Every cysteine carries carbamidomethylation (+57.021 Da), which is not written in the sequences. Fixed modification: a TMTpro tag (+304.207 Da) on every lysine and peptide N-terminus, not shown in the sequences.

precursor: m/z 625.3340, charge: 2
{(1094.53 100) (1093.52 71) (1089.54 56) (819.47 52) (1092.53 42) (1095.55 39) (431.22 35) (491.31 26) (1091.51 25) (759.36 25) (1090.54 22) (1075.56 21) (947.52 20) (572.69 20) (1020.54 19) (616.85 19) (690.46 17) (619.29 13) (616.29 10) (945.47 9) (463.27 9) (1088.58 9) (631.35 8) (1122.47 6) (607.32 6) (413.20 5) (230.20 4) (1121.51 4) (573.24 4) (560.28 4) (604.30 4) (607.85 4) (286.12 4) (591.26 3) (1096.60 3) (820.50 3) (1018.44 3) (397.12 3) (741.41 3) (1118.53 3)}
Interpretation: WQAEQQR (confidence 99%)
Theoretical neutral mass: 1248.6536 Da
Precursor error: -0.1 ppm
Intensity explained: 35%
Bond coverage: 6 of 6
Species: Streptomyces formicae
Stretches of unproven order: none
Explained peaks:
* 431.22 = y3
* 560.28 = y4
* 631.35 = y5
* 759.36 = y6
* 491.31 = b1
* 619.29 = b2
* 690.46 = b3
* 819.47 = b4
* 947.52 = b5
* 1075.56 = b6
* 286.12 = y2-NH3
* 413.20 = y3-H2O
* 741.41 = y6-H2O
* 463.27 = a1
* 591.26 = a2
* 616.29 = p-H2O(2+)
* 820.50 = b4 M+1

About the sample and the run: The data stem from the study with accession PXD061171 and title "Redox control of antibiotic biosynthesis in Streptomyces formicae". Species sampled: Streptomyces formicae. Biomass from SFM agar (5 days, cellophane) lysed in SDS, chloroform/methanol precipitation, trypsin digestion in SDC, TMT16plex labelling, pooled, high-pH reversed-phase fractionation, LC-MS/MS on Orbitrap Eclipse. Sample details: material: whole-cell biomass; medium: SFM agar; time: 5 days growth. Digestion of the proteins employed trypsin. MS/MS on Orbitrap Eclipse, fragmentation by CID. Fragment masses are of low resolution, good to about 0.5 m/z.